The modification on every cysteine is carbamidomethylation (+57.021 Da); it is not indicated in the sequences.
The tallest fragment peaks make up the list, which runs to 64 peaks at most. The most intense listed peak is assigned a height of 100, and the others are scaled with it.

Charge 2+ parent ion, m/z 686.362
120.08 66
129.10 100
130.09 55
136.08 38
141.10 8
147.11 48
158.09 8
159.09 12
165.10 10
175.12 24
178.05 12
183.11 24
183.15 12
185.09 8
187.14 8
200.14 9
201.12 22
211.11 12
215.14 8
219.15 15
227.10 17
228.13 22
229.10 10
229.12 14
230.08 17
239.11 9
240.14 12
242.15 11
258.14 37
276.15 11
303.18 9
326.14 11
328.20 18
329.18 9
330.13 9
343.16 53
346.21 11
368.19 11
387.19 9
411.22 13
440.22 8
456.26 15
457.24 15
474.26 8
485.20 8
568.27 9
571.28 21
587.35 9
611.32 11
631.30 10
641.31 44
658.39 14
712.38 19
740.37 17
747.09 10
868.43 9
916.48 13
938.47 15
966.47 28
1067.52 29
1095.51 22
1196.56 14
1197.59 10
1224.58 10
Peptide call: LNDLEEALQQAK - near certain, 99%
Modifications: none; Calculated mass: 1370.7042 Da; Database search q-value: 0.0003; Protein: Keratin, type II cytoskeletal 2 epidermal (KRT2, P35908); Residues whose order the peaks leave open: L1-N2, Q10-A11
Marked peaks:
  129.10 y1-H2O
  130.09 y1-NH3
  147.11 y1
  200.14 a2
  201.12 y2-NH3
  211.11 b2-NH3
  228.13 b2
  326.14 b3-NH3
  328.20 y3-H2O
  329.18 y3-NH3
  330.13 int. EEA
  343.16 b3
  346.21 y3
  456.26 y4-H2O
  457.24 y4-NH3
  474.26 y4
  568.27 b5-NH3
  587.35 y5
  658.39 y6
  916.48 y8

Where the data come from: The origin of the sample is Homo sapiens. Digestion was done with trypsin. Spectra from Q Exactive Plus, fragmentation method HCD.